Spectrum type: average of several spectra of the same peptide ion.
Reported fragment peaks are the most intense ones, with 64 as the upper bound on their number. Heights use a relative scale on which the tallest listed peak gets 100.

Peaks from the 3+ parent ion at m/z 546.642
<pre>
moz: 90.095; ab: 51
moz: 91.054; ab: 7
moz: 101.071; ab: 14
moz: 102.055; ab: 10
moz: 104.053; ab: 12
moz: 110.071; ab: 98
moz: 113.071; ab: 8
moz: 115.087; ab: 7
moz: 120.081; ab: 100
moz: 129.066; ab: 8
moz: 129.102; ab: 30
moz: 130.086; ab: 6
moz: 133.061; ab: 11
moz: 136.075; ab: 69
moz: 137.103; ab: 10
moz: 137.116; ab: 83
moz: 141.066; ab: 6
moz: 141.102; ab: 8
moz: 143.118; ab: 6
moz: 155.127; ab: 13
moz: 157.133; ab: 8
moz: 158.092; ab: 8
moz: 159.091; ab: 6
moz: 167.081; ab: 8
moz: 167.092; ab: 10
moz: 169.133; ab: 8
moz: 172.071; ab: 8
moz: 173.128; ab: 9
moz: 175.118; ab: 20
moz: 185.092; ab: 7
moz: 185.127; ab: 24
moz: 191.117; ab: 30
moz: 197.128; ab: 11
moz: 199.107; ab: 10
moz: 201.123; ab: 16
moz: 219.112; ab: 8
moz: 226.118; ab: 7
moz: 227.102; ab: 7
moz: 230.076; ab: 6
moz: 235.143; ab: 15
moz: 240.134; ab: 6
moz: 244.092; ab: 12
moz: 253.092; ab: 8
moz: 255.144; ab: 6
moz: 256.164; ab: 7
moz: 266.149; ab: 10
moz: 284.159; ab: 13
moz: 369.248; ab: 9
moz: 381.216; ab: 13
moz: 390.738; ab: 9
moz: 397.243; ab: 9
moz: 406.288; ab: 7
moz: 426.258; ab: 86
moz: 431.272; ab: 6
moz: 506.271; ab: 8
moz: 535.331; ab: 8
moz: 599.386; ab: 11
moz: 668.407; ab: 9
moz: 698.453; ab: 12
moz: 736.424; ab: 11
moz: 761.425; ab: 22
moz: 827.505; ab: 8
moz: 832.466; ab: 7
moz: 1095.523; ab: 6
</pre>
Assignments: immonium E 102.055; immonium H 110.071; y1-NH3 158.092; y1 175.118; a2 199.107; b2 227.102; y2-NH3 255.144; y5 599.386; y6 698.453
Likeliest peptide: PEHDPVHKVTIIPR
ID confidence: high
Other contenders: none found
PTMs: none
Monoisotopic mass: 1636.9049 Da
Intensity explained: 17%
Taxon: Escherichia coli

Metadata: The sample was taken from Escherichia coli. Acquired with HCD fragmentation.